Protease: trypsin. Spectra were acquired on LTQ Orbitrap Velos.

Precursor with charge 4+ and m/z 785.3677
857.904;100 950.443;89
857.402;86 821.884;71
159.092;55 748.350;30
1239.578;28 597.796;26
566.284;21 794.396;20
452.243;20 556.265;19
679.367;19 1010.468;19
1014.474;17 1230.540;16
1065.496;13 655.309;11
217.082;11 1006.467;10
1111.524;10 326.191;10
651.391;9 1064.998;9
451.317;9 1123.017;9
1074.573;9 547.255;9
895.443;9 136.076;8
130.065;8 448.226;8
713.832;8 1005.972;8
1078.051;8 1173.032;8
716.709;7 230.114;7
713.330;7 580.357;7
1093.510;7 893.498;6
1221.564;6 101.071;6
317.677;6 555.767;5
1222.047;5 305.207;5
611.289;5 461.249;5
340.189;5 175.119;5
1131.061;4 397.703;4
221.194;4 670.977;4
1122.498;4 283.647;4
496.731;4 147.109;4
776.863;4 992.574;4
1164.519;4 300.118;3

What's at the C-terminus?
Arginine, written R.

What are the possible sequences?
(itraq8)-M(ox)NIDTDTQWAFWDGVREYEATNR, 99%

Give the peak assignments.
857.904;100[y14 2+ 13C] 950.443;89[y15 2+]
857.402;86[y14 2+] 821.884;71[y13 2+]
159.092;55[imm. W] 748.350;30[y12 2+]
1239.578;28[b8] 597.796;26[y10 2+]
566.284;21[b2] 794.396;20[b4]
452.243;20[b1] 556.265;19[?]
679.367;19[b3] 1010.468;19[b6]
1014.474;17[y16 2+] 1230.540;16[y20 2+]
1065.496;13[y17 2+ 13C] 655.309;11[y11 2+]
217.082;11[internal DT] 1006.467;10[y16-NH3 2+ 13C]
1111.524;10[b7] 326.191;10[?]
651.391;9[a3] 1064.998;9[y17 2+]
451.317;9[?] 1123.017;9[?]
1074.573;9[?] 547.255;9[?]
895.443;9[b5] 136.076;8[imm. Y]
130.065;8[?] 448.226;8[?]
713.832;8[?] 1005.972;8[y16-NH3 2+]
1078.051;8[?] 1173.032;8[y19 2+]
716.709;7[?] 230.114;7[internal TQ]
713.330;7[?] 580.357;7[?]
1093.510;7[b7-H2O] 893.498;6[?]
1221.564;6[b8-H2O] 101.071;6[imm. Q]
317.677;6[?] 555.767;5[?]
1222.047;5[y20-NH3 2+] 305.207;5[?]
611.289;5[?] 461.249;5[y4]
340.189;5[?] 175.119;5[y1]
1131.061;4[?] 397.703;4[?]
221.194;4[?] 670.977;4[?]
1122.498;4[y18 2+] 283.647;4[?]
496.731;4[?] 147.109;4[?]
776.863;4[?] 992.574;4[?]
1164.519;4[y19-NH3 2+] 300.118;3[?]

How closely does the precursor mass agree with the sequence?
Computed m/z 785.3687, giving -1.2 ppm error.

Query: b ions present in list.
b1, b2, b3, b4, b5, b6, b7 and b8.